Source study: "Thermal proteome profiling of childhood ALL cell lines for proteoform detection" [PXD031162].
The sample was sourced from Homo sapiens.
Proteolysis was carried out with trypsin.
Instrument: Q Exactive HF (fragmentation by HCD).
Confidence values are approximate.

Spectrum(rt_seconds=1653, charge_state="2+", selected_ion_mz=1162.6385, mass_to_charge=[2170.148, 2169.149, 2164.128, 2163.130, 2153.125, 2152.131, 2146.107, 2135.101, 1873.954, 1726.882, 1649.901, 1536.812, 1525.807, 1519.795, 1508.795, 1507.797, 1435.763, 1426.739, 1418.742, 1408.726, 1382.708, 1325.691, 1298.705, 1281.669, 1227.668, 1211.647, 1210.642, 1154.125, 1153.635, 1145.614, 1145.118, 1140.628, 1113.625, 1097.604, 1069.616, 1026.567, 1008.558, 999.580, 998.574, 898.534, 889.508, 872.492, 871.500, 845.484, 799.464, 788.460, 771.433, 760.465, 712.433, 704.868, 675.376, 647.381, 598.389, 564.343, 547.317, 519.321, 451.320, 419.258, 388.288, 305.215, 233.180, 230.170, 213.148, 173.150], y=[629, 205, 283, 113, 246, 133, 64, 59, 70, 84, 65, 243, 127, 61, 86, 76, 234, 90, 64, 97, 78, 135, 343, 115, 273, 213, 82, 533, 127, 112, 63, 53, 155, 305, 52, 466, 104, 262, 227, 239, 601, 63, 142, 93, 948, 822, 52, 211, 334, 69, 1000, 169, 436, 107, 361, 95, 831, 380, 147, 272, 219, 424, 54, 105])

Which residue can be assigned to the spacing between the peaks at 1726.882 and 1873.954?
Gap: 147.072 | Match: phenylalanine (F) | Residue mass: 147.068

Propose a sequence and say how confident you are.
  [+304.2071]-NQQITHANNTVSNFK[+304.2071], 0.99

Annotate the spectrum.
{"cleaved tag": 305.215, "b_1+": 419.258, "y_1+": 451.320, "a_2+": 519.321, "b_2+": 547.317, "y_2+": 598.389, "a_3+": 647.381, "b_3+": 675.376, "b_10-H2O++": 704.868, "y_3+": 712.433, "a_4+": 760.465, "b_4-NH3+": 771.433, "b_4+": 788.460, "y_4+": 799.464, "b_5-H2O+": 871.500, "b_5+": 889.508, "y_5+": 898.534, "a_6+": 998.574, "y_6+": 999.580, "b_6-H2O+": 1008.558, "b_6+": 1026.567, "a_7+": 1069.616, "b_7+": 1097.604, "y_7+": 1113.625, "prec-H2O++": 1153.635, "prec-NH3++": 1154.125, "y_8-NH3+": 1210.642, "b_8+": 1211.647, "y_8+": 1227.668, "y_9-NH3+": 1281.669, "y_9+": 1298.705, "b_9+": 1325.691, "b_10-H2O+": 1408.726, "y_10-NH3+": 1418.742, "b_10+": 1426.739, "y_10+": 1435.763, "b_11-H2O+": 1507.797, "b_11-H2O+ iso1": 1508.795, "y_11-NH3+": 1519.795, "b_11+": 1525.807, "y_11+": 1536.812, "y_12+": 1649.901, "b_13+": 1726.882, "b_14+": 1873.954}

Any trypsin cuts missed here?
None were missed.

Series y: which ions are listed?
y1, y2, y3, y4, y5, y6, y7, y8, y9, y10, y11 and y12.